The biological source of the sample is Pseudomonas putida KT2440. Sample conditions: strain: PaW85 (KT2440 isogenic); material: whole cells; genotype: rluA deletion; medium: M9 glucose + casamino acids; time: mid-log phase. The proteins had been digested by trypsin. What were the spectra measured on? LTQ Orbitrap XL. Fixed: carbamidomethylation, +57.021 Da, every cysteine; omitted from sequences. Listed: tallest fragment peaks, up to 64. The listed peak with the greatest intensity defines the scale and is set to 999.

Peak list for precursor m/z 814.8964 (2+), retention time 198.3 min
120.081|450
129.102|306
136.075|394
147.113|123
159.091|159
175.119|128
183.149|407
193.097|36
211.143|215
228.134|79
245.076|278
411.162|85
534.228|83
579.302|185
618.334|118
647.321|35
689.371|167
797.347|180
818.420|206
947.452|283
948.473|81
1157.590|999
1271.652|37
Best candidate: EDLNPLEEAMALQR, almost certain
PTMs: none
Elemental formula: C68H113N19O25S
Calculated mass: 1627.7876 Da
Matched intensity: 62%
From protein: Probable chromosome-partitioning protein ParB (parB, P0A151)
Residues: 130-143
Protein's organism: Pseudomonas putida
Interpreted peaks: [(175.119, "y1"), (183.149, "int PL-CO"), (211.143, "int PL"), (228.134, "int LN"), (245.076, "b2"), (579.302, "y10 2+"), (618.334, "y5"), (689.371, "y6"), (818.420, "y7"), (947.452, "y8"), (1157.590, "y10"), (1271.652, "y11")]